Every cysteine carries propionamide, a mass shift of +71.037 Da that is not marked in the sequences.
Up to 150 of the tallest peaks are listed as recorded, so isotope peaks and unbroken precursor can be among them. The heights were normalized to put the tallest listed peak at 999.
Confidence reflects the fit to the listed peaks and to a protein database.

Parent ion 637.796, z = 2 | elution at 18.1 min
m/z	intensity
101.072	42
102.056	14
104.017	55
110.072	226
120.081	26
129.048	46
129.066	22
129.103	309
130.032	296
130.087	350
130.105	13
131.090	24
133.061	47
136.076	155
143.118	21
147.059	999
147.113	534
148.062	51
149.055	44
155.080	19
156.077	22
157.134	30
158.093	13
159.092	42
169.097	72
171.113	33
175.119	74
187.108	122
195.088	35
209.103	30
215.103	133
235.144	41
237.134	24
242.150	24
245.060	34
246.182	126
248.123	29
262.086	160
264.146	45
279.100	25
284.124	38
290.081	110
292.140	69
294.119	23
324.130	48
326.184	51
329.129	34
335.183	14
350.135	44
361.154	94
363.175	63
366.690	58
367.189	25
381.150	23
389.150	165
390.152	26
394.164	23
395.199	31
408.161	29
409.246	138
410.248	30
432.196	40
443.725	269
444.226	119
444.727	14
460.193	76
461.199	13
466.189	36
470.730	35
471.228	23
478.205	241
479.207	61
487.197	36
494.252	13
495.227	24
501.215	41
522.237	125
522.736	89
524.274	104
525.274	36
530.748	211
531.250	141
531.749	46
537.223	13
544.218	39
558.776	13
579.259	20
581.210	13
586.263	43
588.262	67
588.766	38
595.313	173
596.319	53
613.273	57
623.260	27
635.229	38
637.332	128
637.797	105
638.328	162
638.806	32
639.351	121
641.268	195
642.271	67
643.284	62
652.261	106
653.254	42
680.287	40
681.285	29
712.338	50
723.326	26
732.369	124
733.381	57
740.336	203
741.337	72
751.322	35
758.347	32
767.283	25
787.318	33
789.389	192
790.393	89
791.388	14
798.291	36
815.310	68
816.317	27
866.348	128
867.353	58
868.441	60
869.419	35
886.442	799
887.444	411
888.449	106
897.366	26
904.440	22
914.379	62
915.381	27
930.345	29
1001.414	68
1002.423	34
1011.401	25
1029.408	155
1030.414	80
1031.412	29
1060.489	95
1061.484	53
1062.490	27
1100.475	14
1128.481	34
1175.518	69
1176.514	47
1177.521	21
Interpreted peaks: 110.072 H immonium, 129.103 y1-H2O, 130.087 y1-NH3, 130.105 y1-H2O iso1, 131.090 y1-NH3 iso1, 136.076 Y immonium, 147.113 y1, 155.080 PG internal, 187.108 a2, 195.088 GH internal, 209.103 HA internal, 215.103 b2, 246.182 y2, 262.086 DC-CO internal, 279.100 DY internal, 290.081 DC internal, 292.140 PGH internal, 324.130 HAD internal, 329.129 CPG internal, 350.135 ADY internal, 361.154 a3, 363.175 PGHA internal, 366.690 y6²⁺, 367.189 y6²⁺ iso1, 381.150 GHAD internal, 389.150 b3, 390.152 b3 iso1, 395.199 y7²⁺, 409.246 y3, 410.248 y3 iso1, 443.725 y8²⁺, 444.226 y8²⁺ iso1, 444.727 y8²⁺ iso2, 466.189 CPGH internal, 478.205 PGHAD internal, 479.207 PGHAD internal iso1, 487.197 HADY internal, 522.237 y9-NH3²⁺, 522.736 y9-NH3²⁺ iso1, 524.274 y4, 525.274 y4 iso1, 530.748 y9²⁺, 531.250 y9²⁺ iso1, 531.749 y9²⁺ iso2, 579.259 y10-H2O²⁺, 588.262 y10²⁺, 588.766 y10²⁺ iso1, 595.313 y5, 596.319 y5 iso1, 637.797 prec²⁺, 641.268 PGHADY internal, 642.271 PGHADY internal iso1, 680.287 b6, 681.285 b6 iso1, 723.326 a7, 732.369 y6, 751.322 b7, 789.389 y7, 790.393 y7 iso1, 866.348 b8, 867.353 b8 iso1, 868.441 y8-H2O, 869.419 y8-NH3, 886.442 y8, 887.444 y8 iso1, 888.449 y8 iso2, 1001.414 a9, 1002.423 a9 iso1, 1011.401 b9-H2O, 1029.408 b9, 1030.414 b9 iso1, 1031.412 b9 iso2, 1060.489 y9, 1061.484 y9 iso1, 1062.490 y9 iso2, 1128.481 b10, 1175.518 y10, 1176.514 y10 iso1, 1177.521 y10 iso2
Assignment: VDCPGHADYVK (confidence 99%)
Modified residues: only the fixed ones; Explained intensity: 66%; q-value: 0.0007

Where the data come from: Proteins were subjected to digestion with trypsin. For these measurements the instrument was Q Exactive.